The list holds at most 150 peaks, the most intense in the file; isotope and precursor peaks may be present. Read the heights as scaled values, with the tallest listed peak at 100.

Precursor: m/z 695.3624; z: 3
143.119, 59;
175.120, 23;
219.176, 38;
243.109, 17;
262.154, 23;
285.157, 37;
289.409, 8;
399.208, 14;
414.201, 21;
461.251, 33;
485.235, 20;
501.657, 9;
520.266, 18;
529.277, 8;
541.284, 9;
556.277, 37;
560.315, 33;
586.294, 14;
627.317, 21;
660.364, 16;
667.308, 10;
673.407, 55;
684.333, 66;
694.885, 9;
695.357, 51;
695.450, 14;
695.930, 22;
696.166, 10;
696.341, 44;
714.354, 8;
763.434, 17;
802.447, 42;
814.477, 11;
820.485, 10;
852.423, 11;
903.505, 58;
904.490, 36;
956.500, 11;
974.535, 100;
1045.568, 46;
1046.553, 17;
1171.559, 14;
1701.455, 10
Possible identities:
1) [Carbamidomethyl]-LNEAAAGLNQAATELVQASR | likely
Neutral mass: 2083.065 Da
Labelled peaks: [(143.119, "a1"), (175.120, "y1"), (243.109, "internal-NQ"), (262.154, "y2"), (285.157, "b2"), (414.201, "b3"), (461.251, "y4"), (485.235, "b4"), (556.277, "b5"), (560.315, "y5"), (627.317, "b6"), (667.308, "b7-NH3"), (673.407, "y6"), (684.333, "b7"), (802.447, "y7"), (903.505, "y8"), (974.535, "y9"), (1045.568, "y10")]

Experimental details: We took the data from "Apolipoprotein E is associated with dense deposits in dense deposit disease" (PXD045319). Taxon: Homo sapiens. Recorded for this sample: material: laser-microdissected glomeruli (FFPE kidney biopsy); clinical group: dense deposit disease. Digestion was done with trypsin.